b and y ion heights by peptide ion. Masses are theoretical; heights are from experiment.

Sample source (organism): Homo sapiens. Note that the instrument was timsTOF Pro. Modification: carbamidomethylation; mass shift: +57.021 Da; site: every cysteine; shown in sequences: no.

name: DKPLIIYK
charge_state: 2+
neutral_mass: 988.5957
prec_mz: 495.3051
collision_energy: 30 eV
mzs: [310.176, 423.260, 536.344, 567.350, 649.428, 680.434, 746.481]
intensities: [35, 40, 44, 42, 34, 43, 100]
assignment: ["y2", "y3", "y4", "b5", "y5", "b6", "y6"]

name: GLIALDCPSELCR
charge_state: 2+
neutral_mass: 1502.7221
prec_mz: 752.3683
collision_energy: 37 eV
mzs: [335.150, 355.234, 448.234, 468.318, 583.345, 664.308, 743.376, 761.361, 921.392, 1036.419, 1149.503, 1220.540]
intensities: [61, 64, 42, 51, 44, 35, 46, 100, 62, 42, 12, 47]
assignment: ["y2", "b4", "y3", "b5", "b6", "y5", "b7", "y6", "y7", "y8", "y9", "y10"]

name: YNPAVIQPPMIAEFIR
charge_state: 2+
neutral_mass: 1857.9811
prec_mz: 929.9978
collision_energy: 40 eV
mzs: [446.203, 545.272, 658.356, 786.414, 976.528, 1073.581, 1201.640, 1314.724]
intensities: [68, 100, 53, 78, 10, 18, 68, 25]
assignment: ["b4", "b5", "b6", "b7", "y8", "y9", "y10", "y11"]

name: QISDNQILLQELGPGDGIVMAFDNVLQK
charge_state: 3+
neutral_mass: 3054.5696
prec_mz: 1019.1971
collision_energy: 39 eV
mzs: [558.252, 582.808, 686.310, 716.394, 799.394, 802.411, 830.922, 912.479, 934.499, 1025.563, 1065.540, 1153.621, 1164.608, 1249.670, 1282.664, 1334.714, 1395.748]
intensities: [67, 69, 59, 83, 76, 91, 53, 65, 54, 46, 100, 69, 45, 84, 55, 54, 19]
assignment: ["b5", "y10 2+", "b6", "y6", "b7", "y15 2+", "y16 2+", "b8", "y8", "b9", "y9", "b10", "y10", "y23 2+", "b11", "y12", "b12"]

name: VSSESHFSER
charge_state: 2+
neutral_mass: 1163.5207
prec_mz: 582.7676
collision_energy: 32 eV
mzs: [538.262, 762.353, 891.396, 978.428, 1065.460]
intensities: [100, 95, 90, 92, 34]
assignment: ["y4", "y6", "y7", "y8", "y9"]

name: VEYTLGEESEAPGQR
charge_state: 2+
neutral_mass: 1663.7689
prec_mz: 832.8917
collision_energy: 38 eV
mzs: [229.118, 303.178, 392.182, 457.252, 493.229, 528.289, 606.313, 657.331, 663.335, 744.363, 792.377, 873.406, 921.420, 1002.449, 1008.452, 1059.470, 1137.495, 1172.554, 1208.532, 1273.602, 1362.606, 1436.665]
intensities: [87, 39, 40, 98, 62, 74, 50, 10, 25, 93, 24, 56, 19, 58, 16, 100, 20, 54, 26, 34, 25, 35]
assignment: ["b2", "y2", "b3", "y4", "b4", "y5", "b5", "y6", "b6", "y7", "b7", "y8", "b8", "y9", "b9", "y10", "b10", "y11", "b11", "y12", "b13", "y13"]

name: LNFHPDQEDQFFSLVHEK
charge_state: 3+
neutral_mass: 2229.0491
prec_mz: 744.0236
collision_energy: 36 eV
mzs: [356.703, 375.203, 413.214, 491.225, 512.262, 512.283, 548.738, 567.801, 609.314, 612.768, 625.314, 625.367, 686.302, 712.399, 852.400, 859.467, 981.442, 1001.968, 1006.536, 1042.479, 1096.469, 1134.594, 1224.528, 1249.621]
intensities: [60, 40, 69, 56, 49, 37, 59, 60, 34, 46, 51, 38, 44, 100, 31, 79, 22, 36, 55, 23, 40, 27, 21, 13]
assignment: ["y6 2+", "b3", "y3", "b8 2+", "b4", "y4", "b9 2+", "y9 2+", "b5", "b10 2+", "y10 2+", "y5", "b11 2+", "y6", "b7", "y7", "b8", "y16 2+", "y8", "b17 2+", "b9", "y9", "b10", "y10"]

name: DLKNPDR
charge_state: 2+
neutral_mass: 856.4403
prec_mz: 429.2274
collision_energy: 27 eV
mzs: [387.199, 471.256, 501.242, 629.337, 683.336, 742.421]
intensities: [100, 100, 92, 98, 46, 50]
assignment: ["y3", "b4", "y4", "y5", "b6", "y6"]

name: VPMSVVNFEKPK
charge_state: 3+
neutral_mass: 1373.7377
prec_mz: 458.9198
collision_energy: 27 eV
mzs: [372.261, 415.201, 431.245, 501.303, 514.269, 566.297, 648.372, 727.381, 762.414, 861.483, 960.551, 1047.583]
intensities: [49, 65, 49, 65, 92, 56, 59, 41, 100, 17, 38, 47]
assignment: ["y3", "b4", "y7 2+", "y4", "b5", "b10 2+", "y5", "b7", "y6", "y7", "y8", "y9"]

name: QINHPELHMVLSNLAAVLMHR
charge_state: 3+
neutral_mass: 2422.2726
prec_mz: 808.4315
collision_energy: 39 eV
mzs: [399.226, 443.218, 485.249, 512.790, 550.769, 556.302, 556.306, 590.305, 600.303, 655.371, 656.845, 700.361, 726.408, 727.902, 757.383, 797.445, 813.925, 832.431, 849.443, 852.974, 884.962, 910.529, 934.496, 966.021, 969.490, 1024.572, 1034.551, 1091.572, 1100.531, 1111.604, 1224.688, 1312.683, 1323.757]
intensities: [61, 5, 78, 48, 86, 13, 6, 92, 68, 45, 55, 39, 100, 58, 65, 24, 45, 59, 87, 54, 66, 52, 50, 62, 24, 75, 44, 19, 39, 25, 26, 27, 43]
assignment: ["y7 2+", "y3", "b8 2+", "y9 2+", "b9 2+", "y4", "y10 2+", "b5", "b10 2+", "y5", "b11 2+", "b12 2+", "y6", "y13 2+", "b13 2+", "y7", "b14 2+", "b7", "b15 2+", "y15 2+", "b16 2+", "y8", "b17 2+", "y17 2+", "b8", "y9", "y18 2+", "y19 2+", "b9", "y10", "y11", "b11", "y12"]